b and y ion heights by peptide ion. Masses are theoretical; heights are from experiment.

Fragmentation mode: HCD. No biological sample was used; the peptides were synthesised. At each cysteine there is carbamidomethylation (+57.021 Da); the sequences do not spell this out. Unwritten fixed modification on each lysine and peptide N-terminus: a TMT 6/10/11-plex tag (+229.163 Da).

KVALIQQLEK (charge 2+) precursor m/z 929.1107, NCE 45
376.276 | 42 = y1
492.355 | 7 = b5 2+
505.318 | 17 = y2
556.384 | 7 = b6 2+
587.428 | 100 = b1
618.402 | 14 = y3
686.497 | 54 = b2
746.461 | 7 = y4
757.534 | 78 = b3
870.618 | 49 = b4
874.520 | 7 = y5
983.702 | 19 = b5
987.604 | 4 = y6
1100.688 | 2 = y7
1111.760 | 12 = b6
1171.725 | 2 = y8
1239.819 | 6 = b7

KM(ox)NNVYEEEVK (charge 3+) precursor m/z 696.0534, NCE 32
294.218 | 6 = b1 2+
367.735 | 4 = b2 2+
376.276 | 75 = y1
424.757 | 7 = b3 2+
475.344 | 56 = y2
481.778 | 58 = b4 2+
531.312 | 95 = b5 2+
604.387 | 49 = y3
612.844 | 58 = b6 2+
676.848 | 3 = y9 2+
677.365 | 54 = b7 2+
733.429 | 68 = y4
741.887 | 38 = b8 2+
806.408 | 46 = b9 2+
855.942 | 21 = b10 2+
862.472 | 72 = y5
962.549 | 3 = b4
1025.535 | 100 = y6
1061.618 | 6 = b5
1124.604 | 13 = y7
1224.681 | 3 = b6
1238.647 | 5 = y8
1352.690 | 4 = y9

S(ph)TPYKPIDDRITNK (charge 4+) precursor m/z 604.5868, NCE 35
364.207 | 2 = y7 3+
376.276 | 14 = y1
397.169 | 8 = b1
430.779 | 24 = y5 2+
488.293 | 100 = y6 2+
490.319 | 8 = y2
498.216 | 1 = b2
545.806 | 1 = y7 2+
558.299 | 13 = b5 2+
591.366 | 14 = y3
602.348 | 1 = y8 2+
640.044 | 12 = y12 3+
650.875 | 13 = y9 2+
673.726 | 7 = y13 3+
704.450 | 5 = y4
720.881 | 17 = b8 2+
778.394 | 2 = b9 2+

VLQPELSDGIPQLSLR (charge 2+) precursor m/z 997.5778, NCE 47
175.119 | 30 = y1
288.203 | 5 = y2
329.239 | 100 = b1
375.235 | 4 = y3
442.323 | 37 = b2
488.319 | 4 = y4
570.381 | 22 = b3
713.430 | 9 = y6
796.477 | 6 = b5
883.536 | 12 = y8